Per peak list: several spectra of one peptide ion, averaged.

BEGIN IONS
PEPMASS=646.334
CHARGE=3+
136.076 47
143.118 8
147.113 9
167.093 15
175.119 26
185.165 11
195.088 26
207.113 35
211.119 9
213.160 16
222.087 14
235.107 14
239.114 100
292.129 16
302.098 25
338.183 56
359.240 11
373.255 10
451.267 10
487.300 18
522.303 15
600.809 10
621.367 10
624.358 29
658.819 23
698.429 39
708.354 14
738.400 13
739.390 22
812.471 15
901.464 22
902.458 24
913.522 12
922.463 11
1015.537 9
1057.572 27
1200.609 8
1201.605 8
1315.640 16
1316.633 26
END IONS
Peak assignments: 175.119 -> y1 +R | 359.240 -> y3 +AL | 487.300 -> y4 +Q | 624.358 -> y5 +H | 739.390 -> y6 +N[Deamidated] | 902.458 -> y7 +Y | 1015.537 -> y8 +I | 1201.605 -> y10 +GE | 1316.633 -> y11 +N[Deamidated] | 658.819 -> y11²⁺ | 708.354 -> y12²⁺ +V | 239.114 -> b2 +TH | 338.183 -> b3 +V | 451.267 -> b4 +L | 522.303 -> b5 +A | 621.367 -> b6 +V | 922.463 -> b9 +N[Deamidated]GE | 211.119 -> a2 | 185.165 -> int(VL-CO) | 213.160 -> int(VL) | 302.098 -> int(N[Deamidated]GE) | 136.076 -> imm Y
ID: THVLAVN[Deamidated]GEIYN[Deamidated]HQALR, 99%
Mods: deamidation on N7 and deamidation on N12; Formula: C85H133N25O27; Monoisotopic mass: 1935.9803 Da; Explained intensity: 63%; Bonds covered: 13 of 16; From protein: Asparagine synthetase B [glutamine-hydrolyzing] (asnB, P22106); Location: 69-85; Stretches of unproven order: T1-H2, G8-E9, A15-L16

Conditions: Sample from Escherichia coli. How were the ions fragmented? By HCD.